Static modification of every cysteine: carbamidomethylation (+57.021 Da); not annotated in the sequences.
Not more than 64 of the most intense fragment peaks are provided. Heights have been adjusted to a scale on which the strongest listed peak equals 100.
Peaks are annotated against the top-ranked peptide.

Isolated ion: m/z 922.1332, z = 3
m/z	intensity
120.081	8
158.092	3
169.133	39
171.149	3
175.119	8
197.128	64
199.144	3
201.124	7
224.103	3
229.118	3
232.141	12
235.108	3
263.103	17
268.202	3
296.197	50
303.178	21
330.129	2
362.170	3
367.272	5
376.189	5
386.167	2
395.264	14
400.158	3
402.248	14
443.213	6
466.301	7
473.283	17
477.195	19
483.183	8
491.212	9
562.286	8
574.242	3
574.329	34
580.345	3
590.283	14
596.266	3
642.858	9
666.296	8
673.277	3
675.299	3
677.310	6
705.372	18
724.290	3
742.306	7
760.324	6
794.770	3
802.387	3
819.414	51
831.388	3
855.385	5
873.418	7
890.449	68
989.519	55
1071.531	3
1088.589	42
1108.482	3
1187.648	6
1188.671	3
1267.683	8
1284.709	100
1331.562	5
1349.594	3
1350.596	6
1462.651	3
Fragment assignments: y1 at 175.119, y2 at 232.141, y3 at 303.178, y4 at 402.248, y5 at 473.283, y6 at 574.329, y7 at 705.372, y8 at 819.414, y9 at 890.449, y10 at 989.519, y11 at 1088.589, y12 at 1187.648, y13 at 1284.709, y13++ at 642.858, b2 at 263.103, b3 at 362.170, b4 at 477.195, b5 at 590.283, b6 at 677.310, b11 at 1108.482, y1-NH3 at 158.092, y8-NH3 at 802.387, y9-NH3 at 873.418, y13-NH3 at 1267.683, b8-H2O at 831.388, b14-H2O at 1349.594, a2 at 235.108, a5 at 562.286, int. PV-CO at 169.133, int. VV-CO at 171.149, int. PV at 197.128, int. VV at 199.144, int. LS at 201.124, int. DL at 229.118, int. PVV at 296.197, int. DVD at 330.129, int. PVVV at 395.264, int. DVDL at 443.213, int. PVVVA at 466.301, int. PVVVAN at 580.345, Imm-F at 120.081, y12 isotope at 1188.671
Putative peptide: FDVDLSTADGSGTTIPVVVANMTAVAGR
Confidence: very high
Mods: none
Molecular formula: C118H194N32O42S
Intensity explained: 89%
Bond coverage: 19 of 27
Source protein: GMP reductase (guaB1, P9WKI3)
Species: Mycobacterium tuberculosis
Neutral mass: 2763.378 Da

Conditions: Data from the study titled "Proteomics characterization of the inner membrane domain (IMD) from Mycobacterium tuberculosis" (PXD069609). Sample organism: Mycobacterium tuberculosis TBR27. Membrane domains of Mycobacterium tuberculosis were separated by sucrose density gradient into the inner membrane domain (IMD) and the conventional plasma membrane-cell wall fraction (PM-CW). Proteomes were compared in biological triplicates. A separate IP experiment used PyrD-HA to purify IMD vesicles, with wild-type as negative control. The sample was digested using trypsin. The mass spectrometer used for acquisition was Q Exactive.